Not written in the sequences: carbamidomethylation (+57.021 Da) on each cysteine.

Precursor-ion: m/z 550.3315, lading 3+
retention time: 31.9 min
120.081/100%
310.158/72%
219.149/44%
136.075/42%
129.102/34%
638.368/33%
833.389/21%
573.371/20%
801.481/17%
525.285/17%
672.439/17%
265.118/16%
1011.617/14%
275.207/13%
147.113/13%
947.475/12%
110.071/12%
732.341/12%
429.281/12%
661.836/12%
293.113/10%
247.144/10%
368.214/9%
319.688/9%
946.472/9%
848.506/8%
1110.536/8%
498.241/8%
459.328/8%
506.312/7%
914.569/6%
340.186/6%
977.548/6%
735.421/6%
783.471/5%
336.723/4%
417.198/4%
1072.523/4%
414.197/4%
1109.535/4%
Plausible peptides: {"LGLK(+226.08)PLEVNAIKK": "55%"}
Neutral mass: 1647.973 Da
Explained peaks: 129.102 = y1-H2O, 147.113 = y1, 275.207 = y2, 319.688 = b4^2+, 336.723 = y6^2+, 340.186 = internal-PLE, 368.214 = b5^2+, 414.197 = internal-EVNA, 459.328 = y4, 506.312 = y9^2+, 525.285 = internal-GLK(+226.08), 573.371 = y5, 638.368 = b4, 672.439 = y6, 735.421 = b5, 783.471 = y7-H2O, 801.481 = y7, 848.506 = b6, 914.569 = y8, 977.548 = b7, 1011.617 = y9

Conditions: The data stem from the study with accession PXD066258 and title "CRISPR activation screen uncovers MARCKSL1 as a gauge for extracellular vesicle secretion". The sample originates from Homo sapiens. Digestion enzyme: trypsin. The spectra were recorded with HCD fragmentation.